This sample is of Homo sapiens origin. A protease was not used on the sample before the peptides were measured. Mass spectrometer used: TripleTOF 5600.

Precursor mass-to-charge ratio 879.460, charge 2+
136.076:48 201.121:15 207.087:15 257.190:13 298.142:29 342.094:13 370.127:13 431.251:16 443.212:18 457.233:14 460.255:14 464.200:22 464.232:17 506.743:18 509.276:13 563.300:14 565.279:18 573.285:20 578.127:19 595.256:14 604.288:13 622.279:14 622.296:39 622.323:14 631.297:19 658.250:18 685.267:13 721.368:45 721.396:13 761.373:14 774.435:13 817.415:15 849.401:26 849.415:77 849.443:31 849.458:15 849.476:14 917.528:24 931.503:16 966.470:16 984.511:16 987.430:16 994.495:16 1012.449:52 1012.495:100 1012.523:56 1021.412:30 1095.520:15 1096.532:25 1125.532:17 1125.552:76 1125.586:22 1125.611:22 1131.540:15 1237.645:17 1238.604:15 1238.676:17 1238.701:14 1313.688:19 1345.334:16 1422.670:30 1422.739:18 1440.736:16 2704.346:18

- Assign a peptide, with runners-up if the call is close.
  DIQHAGVQYILDSVIS - confident

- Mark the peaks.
  136.076	immonium Y
201.121	a2
506.743	b9²⁺
563.300	b10²⁺
565.279	b5
604.288	b6-H2O
622.296	b6
721.368	b7
849.415	b8
994.495	b9-H2O
1012.495	b9
1125.552	b10
1238.676	b11
1422.739	b13-H2O
1440.736	b13

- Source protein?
  Lysosomal alpha-mannosidase (MAN2B1, O00754), residues 91 to 106.

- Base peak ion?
  The peak at m/z 1012.495 is b9: the first 9 residues (DIQHAGVQY), charge 1+.

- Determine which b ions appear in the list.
  b5, b6, b7, b8, b9, b10, b11 and b13.

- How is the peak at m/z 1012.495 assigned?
  The annotation at m/z 1012.495 is b9, which stands for the first 9 residues (DIQHAGVQY), charge 1+.